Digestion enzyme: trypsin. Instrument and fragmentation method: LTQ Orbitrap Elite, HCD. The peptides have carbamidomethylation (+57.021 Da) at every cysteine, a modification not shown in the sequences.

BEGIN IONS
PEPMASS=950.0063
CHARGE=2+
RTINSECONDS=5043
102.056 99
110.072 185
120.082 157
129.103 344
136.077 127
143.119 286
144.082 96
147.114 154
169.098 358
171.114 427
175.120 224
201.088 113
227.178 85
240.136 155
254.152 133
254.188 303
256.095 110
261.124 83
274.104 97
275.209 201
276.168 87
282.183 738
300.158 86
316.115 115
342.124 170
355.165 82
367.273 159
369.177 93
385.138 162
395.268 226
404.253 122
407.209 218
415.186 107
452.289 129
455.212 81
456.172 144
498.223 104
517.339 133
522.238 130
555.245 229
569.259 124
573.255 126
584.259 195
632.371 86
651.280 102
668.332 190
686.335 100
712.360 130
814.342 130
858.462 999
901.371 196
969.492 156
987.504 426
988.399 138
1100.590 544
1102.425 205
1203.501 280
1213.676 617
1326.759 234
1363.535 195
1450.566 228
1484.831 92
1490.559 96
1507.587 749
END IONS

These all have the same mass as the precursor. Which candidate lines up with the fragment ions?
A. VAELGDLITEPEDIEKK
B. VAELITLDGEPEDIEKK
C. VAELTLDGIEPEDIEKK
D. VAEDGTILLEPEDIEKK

D
Matching b and y ions: 9 for A, 9 for B, 10 for C and 16 for D.

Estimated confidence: 0.99
Peak annotations:
102.06: E immonium
129.10: y(1)-H2O
143.12: a(2)
147.11: y(1)
171.11: b(2)
256.10: int. DGT-H2O
274.10: int. DGT
275.21: y(2)
300.16: b(3)
316.12: int. AED
404.25: y(3)
415.19: b(4)
517.34: y(4)
555.25: b(6)-H2O
573.26: b(6)
584.26: int. PEDIE
632.37: y(5)
668.33: b(7)-H2O
686.34: b(7)
712.36: int. PEDIEK
858.46: y(7)
969.49: y(8)-H2O
987.50: y(8)
1100.59: y(9)
1213.68: y(10)
1326.76: y(11)
1484.83: y(13)